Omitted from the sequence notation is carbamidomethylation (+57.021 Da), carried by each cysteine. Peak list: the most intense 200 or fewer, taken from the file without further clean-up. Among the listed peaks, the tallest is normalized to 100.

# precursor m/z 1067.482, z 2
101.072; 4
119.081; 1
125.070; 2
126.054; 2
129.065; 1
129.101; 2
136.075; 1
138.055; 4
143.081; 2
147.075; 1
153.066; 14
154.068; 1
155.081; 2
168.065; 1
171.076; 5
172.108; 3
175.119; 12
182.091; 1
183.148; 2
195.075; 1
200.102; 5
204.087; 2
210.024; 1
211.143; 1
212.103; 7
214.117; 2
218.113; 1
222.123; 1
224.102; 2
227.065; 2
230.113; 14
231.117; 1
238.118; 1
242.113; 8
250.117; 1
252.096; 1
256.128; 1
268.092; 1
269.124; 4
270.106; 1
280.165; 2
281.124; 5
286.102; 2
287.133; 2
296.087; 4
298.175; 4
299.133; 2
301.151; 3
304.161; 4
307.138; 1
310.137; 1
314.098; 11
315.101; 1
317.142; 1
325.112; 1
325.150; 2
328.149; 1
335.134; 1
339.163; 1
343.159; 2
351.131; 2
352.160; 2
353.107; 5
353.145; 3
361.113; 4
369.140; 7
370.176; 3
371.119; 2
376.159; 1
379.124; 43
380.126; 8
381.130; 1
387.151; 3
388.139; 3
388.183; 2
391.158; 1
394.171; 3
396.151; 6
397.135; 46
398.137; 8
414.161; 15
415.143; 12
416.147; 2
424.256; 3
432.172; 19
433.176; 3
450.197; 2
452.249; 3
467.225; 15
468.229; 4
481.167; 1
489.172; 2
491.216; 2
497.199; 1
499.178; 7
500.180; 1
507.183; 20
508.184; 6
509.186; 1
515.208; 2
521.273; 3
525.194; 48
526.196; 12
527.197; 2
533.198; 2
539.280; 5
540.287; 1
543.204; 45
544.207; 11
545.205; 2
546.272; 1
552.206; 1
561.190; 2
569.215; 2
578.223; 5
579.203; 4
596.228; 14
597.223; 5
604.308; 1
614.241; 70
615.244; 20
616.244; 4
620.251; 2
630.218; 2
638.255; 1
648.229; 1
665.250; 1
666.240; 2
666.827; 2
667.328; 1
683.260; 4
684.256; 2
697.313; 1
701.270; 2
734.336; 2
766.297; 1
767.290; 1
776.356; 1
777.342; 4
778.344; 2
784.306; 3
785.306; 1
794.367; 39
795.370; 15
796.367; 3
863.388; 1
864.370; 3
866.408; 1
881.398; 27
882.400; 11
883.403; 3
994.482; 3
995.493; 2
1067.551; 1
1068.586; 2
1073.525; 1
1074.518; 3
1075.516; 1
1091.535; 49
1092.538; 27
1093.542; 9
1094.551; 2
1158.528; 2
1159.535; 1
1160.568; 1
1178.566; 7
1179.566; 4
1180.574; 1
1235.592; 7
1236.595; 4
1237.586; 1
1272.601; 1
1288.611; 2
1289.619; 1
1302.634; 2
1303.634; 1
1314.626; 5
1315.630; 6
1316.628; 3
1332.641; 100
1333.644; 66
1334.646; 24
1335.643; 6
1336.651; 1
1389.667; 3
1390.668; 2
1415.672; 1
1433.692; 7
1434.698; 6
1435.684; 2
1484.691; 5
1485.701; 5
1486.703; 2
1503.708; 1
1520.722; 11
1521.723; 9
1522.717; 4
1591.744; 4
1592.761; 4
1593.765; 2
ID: (-17.03)-QDSTQASTPGSPLSPTEYER (99%)
Mods: cyclisation to pyroglutamate on the N-terminus
Molecular formula: C89H136N24O37
Bond coverage: 17 of 19
Source protein: Acrosin-binding protein (ACRBP, Q8NEB7)
Location: 26-45
Organism: Homo sapiens
Labelled peaks: [(1332.641, "y12"), (614.241, "b6"), (1333.644, "y12 isotope"), (1091.535, "y9"), (525.194, "b5-H2O"), (397.135, "b4-H2O"), (543.204, "b5"), (794.367, "y6"), (1092.538, "y9 isotope"), (881.398, "y7"), (1334.646, "y12 2nd isotope"), (615.244, "b6 isotope"), (432.172, "int. DSTQ"), (795.370, "y6 isotope"), (467.225, "y3"), (230.113, "int. TQ"), (596.228, "b6-H2O"), (175.119, "y1"), (415.143, "b4"), (526.196, "b5-H2O isotope"), (882.400, "y7 isotope"), (544.207, "b5 isotope"), (314.098, "b3"), (1520.722, "y14"), (1521.723, "y14 isotope"), (1093.542, "y9 2nd isotope"), (398.137, "b4-H2O isotope"), (242.113, "int. PGS"), (1433.692, "y13"), (1178.566, "y10"), (1235.592, "y11"), (212.103, "int. TQ-H2O"), (1315.630, "y12-H2O isotope"), (1434.698, "y13 isotope"), (1335.643, "y12 3rd isotope"), (200.102, "int. QA"), (539.280, "int. PGSPLS"), (1314.626, "y12-H2O"), (298.175, "int. SPL"), (683.260, "b7-H2O"), (1591.744, "y15"), (777.342, "y6-NH3"), (304.161, "y2"), (1236.595, "y11 isotope"), (616.244, "b6 2nd isotope"), (1522.717, "y14 2nd isotope"), (101.072, "imm(Q)"), (1179.566, "y10 isotope"), (1592.761, "y15 isotope"), (296.087, "b3-H2O"), (468.229, "y3 isotope"), (452.249, "int. PGSPL"), (387.151, "a4"), (883.403, "y7 2nd isotope"), (433.176, "int. DSTQ isotope"), (994.482, "y8"), (1316.628, "y12-H2O 2nd isotope"), (796.367, "y6 2nd isotope"), (1074.518, "y9-NH3"), (784.306, "b8-H2O"), (864.370, "y7-NH3"), (172.108, "int. QA-CO"), (301.151, "int. TQA"), (620.251, "int. PTEYE"), (343.159, "int. STPG"), (545.205, "b5 2nd isotope"), (155.081, "int. PG"), (280.165, "int. SPL-H2O"), (527.197, "b5-H2O 2nd isotope"), (1094.551, "y9 3rd isotope"), (416.147, "b4 isotope"), (224.102, "int. PGS-H2O"), (701.270, "b7"), (491.216, "int. PTEY"), (286.102, "a3"), (183.148, "int. PL-CO"), (388.183, "int. STQA"), (666.827, "y12++"), (227.065, "b2"), (778.344, "y6-NH3 isotope"), (299.133, "int. STQ-H2O"), (515.208, "a5"), (995.493, "y8 isotope"), (1593.765, "y15 2nd isotope"), (450.197, "y3-NH3"), (287.133, "y2-NH3"), (863.388, "y7-H2O"), (317.142, "int. STQ"), (136.075, "imm(Y)"), (776.356, "y6-H2O"), (339.163, "int. PGSP"), (211.143, "int. PL"), (238.118, "int. TPG-H2O"), (697.313, "y5"), (328.149, "int. PTE"), (1075.516, "y9-NH3 isotope"), (667.328, "y12++ isotope"), (1180.574, "y10 2nd isotope"), (785.306, "b8-H2O isotope"), (1073.525, "y9-H2O"), (1415.672, "y13-H2O"), (310.137, "int. PTE-H2O"), (315.101, "b3 isotope"), (256.128, "int. TPG"), (540.287, "int. PGSPLS isotope"), (231.117, "int. TQ isotope")]

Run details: In terms of species, the sample is from Homo sapiens. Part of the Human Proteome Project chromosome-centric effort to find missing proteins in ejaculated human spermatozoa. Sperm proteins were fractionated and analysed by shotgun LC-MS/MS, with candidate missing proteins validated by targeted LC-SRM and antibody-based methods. Sample conditions: material: ejaculated spermatozoa. Fragmentation was done with HCD.